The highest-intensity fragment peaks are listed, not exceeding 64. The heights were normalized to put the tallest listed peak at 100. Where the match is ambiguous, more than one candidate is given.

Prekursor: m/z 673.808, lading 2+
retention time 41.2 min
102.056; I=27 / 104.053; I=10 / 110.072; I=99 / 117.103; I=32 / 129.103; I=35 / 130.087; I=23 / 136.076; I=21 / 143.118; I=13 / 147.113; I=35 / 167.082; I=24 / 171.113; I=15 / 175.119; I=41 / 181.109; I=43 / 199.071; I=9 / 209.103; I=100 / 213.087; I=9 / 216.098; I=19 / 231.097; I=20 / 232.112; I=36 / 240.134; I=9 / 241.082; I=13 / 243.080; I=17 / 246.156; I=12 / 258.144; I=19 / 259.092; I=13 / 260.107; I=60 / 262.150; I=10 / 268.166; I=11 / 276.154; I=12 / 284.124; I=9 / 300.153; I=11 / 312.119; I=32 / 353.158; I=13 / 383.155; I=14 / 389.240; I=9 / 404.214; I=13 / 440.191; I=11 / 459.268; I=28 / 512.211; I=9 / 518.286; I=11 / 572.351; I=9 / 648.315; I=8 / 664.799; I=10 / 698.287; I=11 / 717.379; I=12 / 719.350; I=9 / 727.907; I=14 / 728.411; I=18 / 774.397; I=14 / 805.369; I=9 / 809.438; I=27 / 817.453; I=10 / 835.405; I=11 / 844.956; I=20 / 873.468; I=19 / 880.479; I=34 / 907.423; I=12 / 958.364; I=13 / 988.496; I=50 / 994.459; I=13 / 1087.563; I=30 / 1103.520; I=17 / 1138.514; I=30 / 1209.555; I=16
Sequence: HATSDWMELEK
Confidence: 0.99
Next best: -
Mods: none | Chemical formula: C58H87N15O20S | Species: Myxococcus xanthus | Observed mass: 1345.601 Da | Residues whose order the peaks leave open: T3-D5
Fragment ions:
- 102.056: immonium E
- 104.053: immonium M
- 110.072: immonium H
- 129.103: y1-H2O
- 130.087: y1-NH3
- 147.113: y1
- 181.109: a2
- 209.103: b2
- 258.144: y2-H2O
- 276.154: y2
- 389.240: y3
- 512.211: b5
- 518.286: y4
- 664.799: parent-H2O^2
- 698.287: b6
- 835.405: y6
- 958.364: b8
- 1138.514: y9
- 1209.555: y10

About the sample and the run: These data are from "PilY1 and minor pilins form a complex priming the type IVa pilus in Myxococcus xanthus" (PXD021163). Organism: Myxococcus xanthus DK 1622. Protease used: trypsin. For these measurements the instrument was Q Exactive.